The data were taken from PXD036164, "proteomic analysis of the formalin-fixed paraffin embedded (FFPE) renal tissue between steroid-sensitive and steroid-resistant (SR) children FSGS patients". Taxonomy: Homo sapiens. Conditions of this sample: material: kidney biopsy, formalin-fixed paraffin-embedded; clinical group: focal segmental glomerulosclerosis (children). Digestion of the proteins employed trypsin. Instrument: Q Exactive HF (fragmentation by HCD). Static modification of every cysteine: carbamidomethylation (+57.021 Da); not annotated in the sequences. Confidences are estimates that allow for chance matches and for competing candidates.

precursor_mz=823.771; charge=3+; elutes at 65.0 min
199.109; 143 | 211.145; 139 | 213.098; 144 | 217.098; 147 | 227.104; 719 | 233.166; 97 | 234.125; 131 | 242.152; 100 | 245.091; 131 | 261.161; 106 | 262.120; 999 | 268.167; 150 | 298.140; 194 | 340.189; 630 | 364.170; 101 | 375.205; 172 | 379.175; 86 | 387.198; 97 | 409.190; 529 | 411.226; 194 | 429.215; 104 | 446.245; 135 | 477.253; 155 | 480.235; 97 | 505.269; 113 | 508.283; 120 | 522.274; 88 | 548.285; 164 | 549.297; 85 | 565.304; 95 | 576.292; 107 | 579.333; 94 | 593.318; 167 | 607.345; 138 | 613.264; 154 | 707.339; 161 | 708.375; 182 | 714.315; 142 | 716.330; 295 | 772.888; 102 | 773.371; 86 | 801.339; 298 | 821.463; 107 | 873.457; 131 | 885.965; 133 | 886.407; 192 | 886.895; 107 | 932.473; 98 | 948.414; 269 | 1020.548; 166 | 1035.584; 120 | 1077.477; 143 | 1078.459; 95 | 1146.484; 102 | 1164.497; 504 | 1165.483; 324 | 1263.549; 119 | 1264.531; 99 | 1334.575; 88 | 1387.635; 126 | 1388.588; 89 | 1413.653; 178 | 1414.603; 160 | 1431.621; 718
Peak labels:
ion	m/z
y3 +PDR	387.198
y6 +AHL	708.375
y7 +I	821.463
y9 +TL	1035.584
y15++	873.457
b2 +PL	211.145
b6-NH3	707.339
b9-H2O	1077.477
b9-NH3	1078.459
Match: PLVNNWPCNPELTLIAHLPDR (prob. 65%); alternatively something else (prob. 35%)
Neutral mass: 2468.291 Da